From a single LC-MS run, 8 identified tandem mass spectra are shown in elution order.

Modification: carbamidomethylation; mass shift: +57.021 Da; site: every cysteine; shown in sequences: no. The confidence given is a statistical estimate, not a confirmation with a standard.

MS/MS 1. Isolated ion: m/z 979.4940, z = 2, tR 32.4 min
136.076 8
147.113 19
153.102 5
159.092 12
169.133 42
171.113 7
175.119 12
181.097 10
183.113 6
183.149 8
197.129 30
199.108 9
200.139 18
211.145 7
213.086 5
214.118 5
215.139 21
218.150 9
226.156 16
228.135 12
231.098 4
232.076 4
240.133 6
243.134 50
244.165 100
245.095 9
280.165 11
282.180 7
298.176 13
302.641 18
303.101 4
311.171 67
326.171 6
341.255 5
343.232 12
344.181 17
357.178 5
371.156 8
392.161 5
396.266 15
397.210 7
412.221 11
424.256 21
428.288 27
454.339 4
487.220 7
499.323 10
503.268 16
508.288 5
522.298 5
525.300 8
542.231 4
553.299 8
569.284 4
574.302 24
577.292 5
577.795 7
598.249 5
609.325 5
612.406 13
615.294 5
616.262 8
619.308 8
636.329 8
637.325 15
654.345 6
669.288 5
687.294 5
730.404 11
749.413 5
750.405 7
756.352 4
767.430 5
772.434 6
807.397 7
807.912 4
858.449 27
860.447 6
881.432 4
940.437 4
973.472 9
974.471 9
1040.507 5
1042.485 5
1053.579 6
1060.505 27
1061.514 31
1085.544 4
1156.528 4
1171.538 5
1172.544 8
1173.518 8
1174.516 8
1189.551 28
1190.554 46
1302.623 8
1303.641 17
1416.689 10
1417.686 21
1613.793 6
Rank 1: LETPVNIESDGAGVACVPK at M+2, probability 99%
Calculated monoisotopic mass: 1954.9670 Da
Fragment assignments: 147.113: y1, 215.139: a2, 226.156: y2-H2O, 228.135: internal AGV, 243.134: b2, 244.165: y2, 280.165: internal TPV-H2O, 298.176: internal TPV, 311.171: internal PVN, 326.171: b3-H2O, 343.232: y3, 344.181: b3, 357.178: internal NIE, 412.221: internal TPVN, 424.256: internal PVNI, 503.268: y4, 522.298: b5-H2O, 553.299: internal PVNIE, 574.302: y5, 636.329: b6-H2O, 637.325: b6-NH3, 654.345: b6, 749.413: b7-H2O, 750.405: b7-NH3, 767.430: b7, 858.449: y9, 973.472: y10, 974.471: y10 iso1, 1060.505: y11, 1061.514: y11 iso1, 1171.538: y12-H2O, 1172.544: y12-H2O iso1, 1189.551: y12, 1190.554: y12 iso1, 1416.689: y14, 1417.686: y14 iso1

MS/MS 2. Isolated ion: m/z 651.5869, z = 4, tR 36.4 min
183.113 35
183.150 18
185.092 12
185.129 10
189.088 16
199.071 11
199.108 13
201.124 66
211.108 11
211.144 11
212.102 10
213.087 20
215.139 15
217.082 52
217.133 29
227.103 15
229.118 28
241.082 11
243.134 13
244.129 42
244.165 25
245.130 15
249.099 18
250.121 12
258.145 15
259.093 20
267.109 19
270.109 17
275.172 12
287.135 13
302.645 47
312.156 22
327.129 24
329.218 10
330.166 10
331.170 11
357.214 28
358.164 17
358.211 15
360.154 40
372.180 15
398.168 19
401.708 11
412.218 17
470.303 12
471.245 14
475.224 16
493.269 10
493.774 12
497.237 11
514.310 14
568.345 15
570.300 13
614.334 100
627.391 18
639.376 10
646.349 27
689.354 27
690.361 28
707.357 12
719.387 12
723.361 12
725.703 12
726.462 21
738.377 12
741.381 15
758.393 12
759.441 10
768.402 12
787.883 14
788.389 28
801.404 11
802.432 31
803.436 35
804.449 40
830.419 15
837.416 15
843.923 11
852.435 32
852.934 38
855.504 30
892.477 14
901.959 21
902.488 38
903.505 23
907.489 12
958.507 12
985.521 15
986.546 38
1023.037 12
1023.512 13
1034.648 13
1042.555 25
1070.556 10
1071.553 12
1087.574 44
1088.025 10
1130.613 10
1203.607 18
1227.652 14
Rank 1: LSEVEELVKNDQMTMEVIRNPK at M+1, probability 99%
Calculated monoisotopic mass: 2601.3142 Da
Fragment assignments: 183.113: b2-H2O, 201.124: b2, 244.165: y2, 312.156: b3-H2O, 330.166: b3, 358.211: y3, 471.245: internal VEEL, 493.774: y8++, 514.310: y4, 627.391: y5, 726.462: y6, 758.393: y19+++, 788.389: y13++, 801.404: y20+++, 830.419: y21+++, 843.923: y14-NH3++, 852.435: y14++, 852.934: y14++ iso1, 855.504: y7, 901.959: y15++, 958.507: y16++, 986.546: y8, 1023.037: y17++, 1070.556: y9-NH3, 1071.553: y9-NH3 iso1

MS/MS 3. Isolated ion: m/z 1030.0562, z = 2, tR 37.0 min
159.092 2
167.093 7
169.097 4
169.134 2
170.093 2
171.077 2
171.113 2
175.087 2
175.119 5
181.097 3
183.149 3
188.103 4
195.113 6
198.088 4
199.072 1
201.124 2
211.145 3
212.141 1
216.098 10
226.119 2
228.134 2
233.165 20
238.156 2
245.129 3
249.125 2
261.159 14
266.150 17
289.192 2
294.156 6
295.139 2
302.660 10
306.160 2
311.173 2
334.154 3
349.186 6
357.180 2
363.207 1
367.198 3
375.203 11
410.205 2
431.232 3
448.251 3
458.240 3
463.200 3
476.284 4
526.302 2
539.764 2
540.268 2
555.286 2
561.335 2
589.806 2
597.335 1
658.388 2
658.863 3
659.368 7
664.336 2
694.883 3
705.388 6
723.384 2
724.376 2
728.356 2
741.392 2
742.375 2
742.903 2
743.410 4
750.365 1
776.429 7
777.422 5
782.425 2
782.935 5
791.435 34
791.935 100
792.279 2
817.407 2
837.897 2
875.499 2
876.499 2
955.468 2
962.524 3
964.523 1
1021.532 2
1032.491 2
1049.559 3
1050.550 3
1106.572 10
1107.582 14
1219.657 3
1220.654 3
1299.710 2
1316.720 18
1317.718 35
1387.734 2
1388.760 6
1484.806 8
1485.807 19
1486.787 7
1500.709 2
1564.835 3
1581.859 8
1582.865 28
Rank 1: FINTPPAPIGSSVAGSLVSSR at M+2, probability 99%
Calculated monoisotopic mass: 2056.0953 Da
Fragment assignments: 175.119: y1, 198.088: internal AGS-H2O, 216.098: internal AGS, 228.134: internal VAG, 233.165: a2, 261.159: b2, 266.150: internal PPA, 349.186: y3, 367.198: internal TPPA, 375.203: b3, 410.205: internal NTPP, 448.251: y4, 458.240: b4-H2O, 476.284: internal PPAPI, 555.286: b5-H2O, 561.335: y5, 658.863: y14++, 659.368: y14++ iso1, 705.388: y7, 723.384: b7-H2O, 741.392: b7, 742.903: y16++, 743.410: y16++ iso1, 776.429: y8, 782.425: y17-H2O++, 791.435: y17++, 791.935: y17++ iso1, 875.499: y9, 876.499: y9 iso1, 962.524: y10, 1049.559: y11, 1106.572: y12, 1107.582: y12 iso1, 1219.657: y13, 1220.654: y13 iso1, 1316.720: y14, 1317.718: y14 iso1, 1484.806: y16, 1485.807: y16 iso1, 1564.835: y17-NH3, 1581.859: y17, 1582.865: y17 iso1

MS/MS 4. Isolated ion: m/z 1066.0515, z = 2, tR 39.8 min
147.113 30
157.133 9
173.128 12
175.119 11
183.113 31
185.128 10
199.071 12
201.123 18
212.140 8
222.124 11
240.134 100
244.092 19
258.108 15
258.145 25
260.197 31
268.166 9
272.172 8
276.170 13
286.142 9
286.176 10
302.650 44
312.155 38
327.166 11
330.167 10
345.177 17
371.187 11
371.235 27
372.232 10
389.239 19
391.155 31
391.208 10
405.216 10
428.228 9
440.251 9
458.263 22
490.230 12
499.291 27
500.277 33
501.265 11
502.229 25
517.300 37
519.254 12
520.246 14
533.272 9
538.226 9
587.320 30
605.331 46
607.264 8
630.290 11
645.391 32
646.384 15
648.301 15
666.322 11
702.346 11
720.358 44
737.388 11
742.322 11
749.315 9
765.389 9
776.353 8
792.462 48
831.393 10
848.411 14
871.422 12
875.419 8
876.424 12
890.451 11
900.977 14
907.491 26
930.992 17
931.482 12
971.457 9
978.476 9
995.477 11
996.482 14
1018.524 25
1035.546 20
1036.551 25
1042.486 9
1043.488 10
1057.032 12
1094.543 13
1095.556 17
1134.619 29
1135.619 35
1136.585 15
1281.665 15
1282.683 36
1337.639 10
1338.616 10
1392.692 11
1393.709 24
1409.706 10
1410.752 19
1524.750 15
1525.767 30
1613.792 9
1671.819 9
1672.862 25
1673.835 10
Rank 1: LSEKFDQFVQDFKQELK at M+2, probability 98%
Calculated monoisotopic mass: 2128.0841 Da
Fragment assignments: 147.113: y1, 173.128: a2, 183.113: b2-H2O, 201.123: b2, 240.134: internal EK-H2O, 244.092: internal DQ, 258.108: internal QE, 258.145: internal EK, 260.197: y2, 276.170: internal KF, 312.155: b3-H2O, 327.166: internal SEK-H2O, 330.167: b3, 345.177: internal SEK, 371.235: y3-H2O, 389.239: y3, 405.216: internal EKF, 440.251: b4-H2O, 458.263: b4, 490.230: internal DQFV, 499.291: y4-H2O, 500.277: y4-NH3, 517.300: y4, 519.254: internal KFDQ, 533.272: internal FKQE, 538.226: internal FDQF, 587.320: b5-H2O, 605.331: b5, 645.391: y5, 702.346: b6-H2O, 720.358: b6, 792.462: y6, 831.393: b7-NH3, 848.411: b7, 890.451: y7-NH3, 907.491: y7, 995.477: b8, 996.482: b8 iso1, 1018.524: y8-NH3, 1035.546: y8, 1036.551: y8 iso1, 1094.543: b9, 1134.619: y9, 1135.619: y9 iso1, 1337.639: b11, 1524.750: y12, 1671.819: y13

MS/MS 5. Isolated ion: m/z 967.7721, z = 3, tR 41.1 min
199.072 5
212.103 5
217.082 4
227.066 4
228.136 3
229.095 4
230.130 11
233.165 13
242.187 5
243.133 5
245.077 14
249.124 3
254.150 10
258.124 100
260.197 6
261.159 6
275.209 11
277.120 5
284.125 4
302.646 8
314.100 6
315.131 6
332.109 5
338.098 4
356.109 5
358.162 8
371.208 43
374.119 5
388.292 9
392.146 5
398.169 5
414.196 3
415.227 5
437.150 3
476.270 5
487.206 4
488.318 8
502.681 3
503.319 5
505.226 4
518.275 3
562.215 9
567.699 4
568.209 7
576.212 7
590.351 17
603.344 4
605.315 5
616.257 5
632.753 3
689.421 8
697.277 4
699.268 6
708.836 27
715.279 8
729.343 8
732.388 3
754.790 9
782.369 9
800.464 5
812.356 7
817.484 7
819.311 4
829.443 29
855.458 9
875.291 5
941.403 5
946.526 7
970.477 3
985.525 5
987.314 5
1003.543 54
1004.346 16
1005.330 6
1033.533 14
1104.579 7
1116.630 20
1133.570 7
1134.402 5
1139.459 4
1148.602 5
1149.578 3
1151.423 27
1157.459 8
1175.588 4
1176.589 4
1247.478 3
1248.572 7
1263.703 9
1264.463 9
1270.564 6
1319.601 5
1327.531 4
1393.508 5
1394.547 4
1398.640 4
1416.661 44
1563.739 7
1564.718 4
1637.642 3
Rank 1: NNDSHFCEFLEDEFLGEQVSDIKK at M+1, probability 99%
Calculated monoisotopic mass: 2899.2971 Da
Fragment assignments: 229.095: b2, 275.209: y2, 315.131: internal GEQ, 356.109: internal EDE-H2O, 358.162: internal LED, 374.119: internal EDE, 388.292: y3, 392.146: internal DEF, 414.196: internal GEQV, 437.150: internal FCE, 487.206: internal LEDE, 502.681: b8++, 503.319: y4, 505.226: internal FLED, 567.699: b9-NH3++, 568.209: b5, 576.212: b9++, 590.351: y5, 632.753: b10++, 689.421: y6, 697.277: b11++, 715.279: b6, 754.790: b12++, 800.464: y7-NH3, 817.484: y7, 819.311: b13++, 946.526: y8, 985.525: y9-H2O, 987.314: b8-NH3, 1003.543: y9, 1004.346: b8, 1116.630: y10, 1134.402: b9-NH3, 1151.423: b9, 1247.478: b10-NH3, 1263.703: y11, 1637.642: b13

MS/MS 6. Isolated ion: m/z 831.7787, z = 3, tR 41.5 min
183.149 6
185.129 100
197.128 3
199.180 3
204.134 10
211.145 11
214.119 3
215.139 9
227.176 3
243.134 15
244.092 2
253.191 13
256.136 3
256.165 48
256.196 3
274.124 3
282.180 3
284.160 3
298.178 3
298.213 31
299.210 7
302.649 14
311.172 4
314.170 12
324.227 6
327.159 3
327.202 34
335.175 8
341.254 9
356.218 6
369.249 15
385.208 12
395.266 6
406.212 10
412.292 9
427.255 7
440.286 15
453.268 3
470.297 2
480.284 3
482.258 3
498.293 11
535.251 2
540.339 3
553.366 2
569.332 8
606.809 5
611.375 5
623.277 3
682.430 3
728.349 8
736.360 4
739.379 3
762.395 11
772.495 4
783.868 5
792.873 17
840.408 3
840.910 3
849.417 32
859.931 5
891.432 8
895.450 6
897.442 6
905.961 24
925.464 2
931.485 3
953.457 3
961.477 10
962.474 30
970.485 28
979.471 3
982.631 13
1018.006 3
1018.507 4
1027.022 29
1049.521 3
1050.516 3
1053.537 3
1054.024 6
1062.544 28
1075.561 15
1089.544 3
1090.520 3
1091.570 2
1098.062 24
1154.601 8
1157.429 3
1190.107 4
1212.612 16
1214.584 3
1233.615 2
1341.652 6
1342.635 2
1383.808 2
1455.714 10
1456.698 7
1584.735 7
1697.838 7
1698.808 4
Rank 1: IALAALEILENEHLAERAEAMGK at M+1, probability 99%
Calculated monoisotopic mass: 2491.3105 Da
Fragment assignments: 185.129: b2, 199.180: internal IL-CO, 204.134: y2, 215.139: internal LE-CO, 227.176: internal IL, 243.134: internal LE, 244.092: internal EN, 256.165: internal ALA, 298.213: b3, 314.170: internal ALE, 327.202: internal ALAA, 335.175: y3, 341.254: a4, 356.218: internal LEI, 369.249: b4, 385.208: internal AALE, 406.212: y4, 412.292: a5, 427.255: internal ALEI, 440.286: b5, 535.251: y5, 553.366: b6, 606.809: y11++, 728.349: y13++, 762.395: y7, 783.868: y14-H2O++, 792.873: y14++, 840.408: y15-H2O++, 840.910: y15-NH3++, 849.417: y15++, 891.432: y8, 897.442: y16-NH3++, 905.961: y16++, 961.477: y17-H2O++, 962.474: y9, 970.485: y17++, 1018.006: y18-H2O++, 1018.507: y18-NH3++, 1027.022: y18++, 1053.537: y19-H2O++, 1054.024: y19-NH3++, 1062.544: y19++, 1075.561: y10, 1089.544: y20-NH3++, 1098.062: y20++, 1154.601: y21++, 1190.107: y22++, 1212.612: y11, 1341.652: y12, 1455.714: y13, 1584.735: y14, 1697.838: y15

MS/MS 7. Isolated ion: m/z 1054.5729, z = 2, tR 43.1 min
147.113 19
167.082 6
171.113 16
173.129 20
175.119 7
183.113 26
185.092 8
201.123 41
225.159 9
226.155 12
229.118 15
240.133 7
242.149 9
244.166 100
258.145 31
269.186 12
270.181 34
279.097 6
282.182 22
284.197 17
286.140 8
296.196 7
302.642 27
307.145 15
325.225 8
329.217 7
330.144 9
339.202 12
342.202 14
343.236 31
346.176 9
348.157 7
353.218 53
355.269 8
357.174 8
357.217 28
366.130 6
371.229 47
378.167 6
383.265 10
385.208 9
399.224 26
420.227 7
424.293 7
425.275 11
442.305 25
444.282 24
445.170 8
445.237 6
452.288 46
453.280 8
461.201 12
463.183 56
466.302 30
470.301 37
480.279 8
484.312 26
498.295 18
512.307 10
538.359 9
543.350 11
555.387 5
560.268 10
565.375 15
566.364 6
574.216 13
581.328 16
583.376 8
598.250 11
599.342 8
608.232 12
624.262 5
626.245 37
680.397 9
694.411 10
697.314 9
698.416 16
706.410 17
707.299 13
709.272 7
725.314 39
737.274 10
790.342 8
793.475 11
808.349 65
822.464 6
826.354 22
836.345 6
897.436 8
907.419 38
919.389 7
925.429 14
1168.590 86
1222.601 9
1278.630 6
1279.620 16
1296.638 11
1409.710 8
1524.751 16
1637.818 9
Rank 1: VTVGLIDLQPSYDYVTVPK at M+1, probability 99%
Calculated monoisotopic mass: 2106.1249 Da
Fragment assignments: 147.113: y1, 173.129: a2, 183.113: b2-H2O, 201.123: b2, 226.155: y2-H2O, 240.133: internal TVG-H2O, 244.166: y2, 258.145: internal TVG, 270.181: internal VGL, 282.182: b3-H2O, 284.197: internal GLI, 325.225: y3-H2O, 329.217: a4, 330.144: internal PSY-H2O, 339.202: b4-H2O, 342.202: internal LID, 343.236: y3, 348.157: internal PSY, 357.217: b4, 366.130: internal SYD, 371.229: internal TVGL, 378.167: internal DYV, 383.265: internal VGLI, 399.224: internal GLID, 442.305: a5, 444.282: y4, 452.288: b5-H2O, 463.183: internal PSYD, 470.301: b5, 543.350: y5, 555.387: a6, 565.375: b6-H2O, 583.376: b6, 626.245: internal PSYDY, 680.397: b7-H2O, 698.416: b7, 706.410: y6, 725.314: internal PSYDYV, 793.475: b8-H2O, 1168.590: y10, 1278.630: y11-H2O, 1279.620: y11-NH3, 1296.638: y11, 1409.710: y12, 1524.751: y13, 1637.818: y14

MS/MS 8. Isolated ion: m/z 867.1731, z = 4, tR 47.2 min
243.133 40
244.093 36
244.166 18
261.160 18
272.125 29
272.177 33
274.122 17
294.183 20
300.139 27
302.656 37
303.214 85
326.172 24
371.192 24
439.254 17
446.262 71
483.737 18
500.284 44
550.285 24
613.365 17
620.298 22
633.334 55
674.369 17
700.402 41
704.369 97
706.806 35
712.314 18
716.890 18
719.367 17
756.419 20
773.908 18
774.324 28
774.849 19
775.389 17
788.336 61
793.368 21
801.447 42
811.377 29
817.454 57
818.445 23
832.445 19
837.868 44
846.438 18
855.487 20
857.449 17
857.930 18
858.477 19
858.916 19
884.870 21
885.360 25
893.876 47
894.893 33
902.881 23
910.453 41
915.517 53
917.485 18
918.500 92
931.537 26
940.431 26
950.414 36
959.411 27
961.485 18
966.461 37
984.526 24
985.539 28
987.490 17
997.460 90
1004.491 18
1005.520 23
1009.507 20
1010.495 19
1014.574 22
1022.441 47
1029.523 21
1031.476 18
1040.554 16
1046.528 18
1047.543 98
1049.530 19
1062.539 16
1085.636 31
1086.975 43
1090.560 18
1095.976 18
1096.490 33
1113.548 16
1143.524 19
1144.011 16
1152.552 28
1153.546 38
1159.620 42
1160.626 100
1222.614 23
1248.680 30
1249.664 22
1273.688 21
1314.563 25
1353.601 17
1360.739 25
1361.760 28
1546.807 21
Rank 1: LEDSHRVEWSGCSSSSIWSILETLASQDKR at M+2, probability 99%
Calculated monoisotopic mass: 3462.6474 Da
Fragment assignments: 243.133: b2, 303.214: y2, 483.737: b8++, 500.284: internal IWSI, 620.298: b10++, 633.334: y5, 704.369: y6, 773.908: y13++, 817.454: y7, 893.876: b16-H2O++, 902.881: b16++, 917.485: y16++, 918.500: y8, 950.414: b17-H2O++, 959.411: b17++, 961.485: y25+++, 966.461: b8, 1029.523: y9-H2O, 1047.543: y9, 1086.975: b19-H2O++, 1095.976: b19++, 1143.524: b20-H2O++, 1144.011: b20-NH3++, 1152.552: b9, 1153.546: b9 iso1, 1160.626: y10, 1360.739: y12, 1546.807: y13

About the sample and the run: organism=Echinococcus multilocularis. Sample conditions: material: metacestode vesicle tissue; method: nanoLC C18, Q Exactive, data-dependent label-free. Cleaved with trypsin. Fragmentation mode: HCD.